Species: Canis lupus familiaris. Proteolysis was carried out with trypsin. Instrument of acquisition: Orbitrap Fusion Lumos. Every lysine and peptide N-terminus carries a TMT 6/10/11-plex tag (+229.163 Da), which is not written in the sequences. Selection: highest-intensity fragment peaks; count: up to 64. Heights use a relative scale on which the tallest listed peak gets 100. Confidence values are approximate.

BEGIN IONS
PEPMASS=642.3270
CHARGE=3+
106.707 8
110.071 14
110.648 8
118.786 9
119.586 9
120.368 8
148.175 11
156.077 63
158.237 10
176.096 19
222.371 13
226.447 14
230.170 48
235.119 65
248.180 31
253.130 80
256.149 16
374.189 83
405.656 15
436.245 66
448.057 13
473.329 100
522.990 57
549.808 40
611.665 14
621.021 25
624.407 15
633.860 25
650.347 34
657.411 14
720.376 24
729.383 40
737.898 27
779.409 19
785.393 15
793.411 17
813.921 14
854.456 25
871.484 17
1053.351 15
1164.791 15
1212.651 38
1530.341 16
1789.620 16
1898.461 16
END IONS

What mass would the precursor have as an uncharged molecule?
1923.959 Da, obtained as 3 × (m/z − 1.00728).

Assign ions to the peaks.
156.077 is y1 | 253.130 is y2 | 871.484 is b6 | 436.245 is b6++ | 549.808 is b8++ | 1212.651 is b9 | 650.347 is b10++ | 729.383 is b12++ | 793.411 is b13++ | 235.119 is y2-H2O | 854.456 is b6-NH3 | 720.376 is b12-H2O++ | 110.071 is Imm-H | 230.170 is whole tag

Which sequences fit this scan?
VRPSSDLNNSTGQSPH
How sure: very high
Next best: n/a

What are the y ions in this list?
y1 and y2.

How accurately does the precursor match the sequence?
From the calculated m/z, 642.3273, an error of -0.5 ppm follows.